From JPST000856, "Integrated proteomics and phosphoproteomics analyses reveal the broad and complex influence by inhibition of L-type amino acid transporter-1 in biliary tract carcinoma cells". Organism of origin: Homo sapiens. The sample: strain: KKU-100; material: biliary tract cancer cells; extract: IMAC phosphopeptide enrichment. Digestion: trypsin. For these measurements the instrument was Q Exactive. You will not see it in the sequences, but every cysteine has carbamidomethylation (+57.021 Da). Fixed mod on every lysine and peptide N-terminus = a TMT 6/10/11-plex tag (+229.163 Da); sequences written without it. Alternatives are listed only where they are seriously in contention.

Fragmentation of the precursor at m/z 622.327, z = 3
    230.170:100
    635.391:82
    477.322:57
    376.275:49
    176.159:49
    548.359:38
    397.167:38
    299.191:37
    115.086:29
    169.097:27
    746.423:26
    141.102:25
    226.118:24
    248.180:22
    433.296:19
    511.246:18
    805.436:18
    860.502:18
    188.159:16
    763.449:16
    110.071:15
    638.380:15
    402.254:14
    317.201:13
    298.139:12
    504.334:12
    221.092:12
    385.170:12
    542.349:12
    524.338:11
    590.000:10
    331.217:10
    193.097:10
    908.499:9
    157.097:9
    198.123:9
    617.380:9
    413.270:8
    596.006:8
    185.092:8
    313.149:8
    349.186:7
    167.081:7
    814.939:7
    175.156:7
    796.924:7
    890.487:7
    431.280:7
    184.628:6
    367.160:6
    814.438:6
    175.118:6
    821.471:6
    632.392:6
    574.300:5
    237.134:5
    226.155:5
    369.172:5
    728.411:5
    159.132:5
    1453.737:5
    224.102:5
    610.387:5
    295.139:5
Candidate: TAPRPGS(ph)QEQAGK
Estimated confidence: probable, 90%
Competing matches: none found
Mods: phosphorylation on S7; Calculated monoisotopic mass: 1863.9610 Da; Intensity explained: 21%; Cleavages seen: 6 of 12; Source protein: Isoform 3 of Endonuclease V (ENDOV, Q8N8Q3-3); Observed mass: 1863.959 Da
Ion assignments: tag ion (230.170), b1 (331.217), y1 (376.275), b2 (402.254), y2 (433.296), y3 (504.334), y4 (632.392), b4-17 (638.380)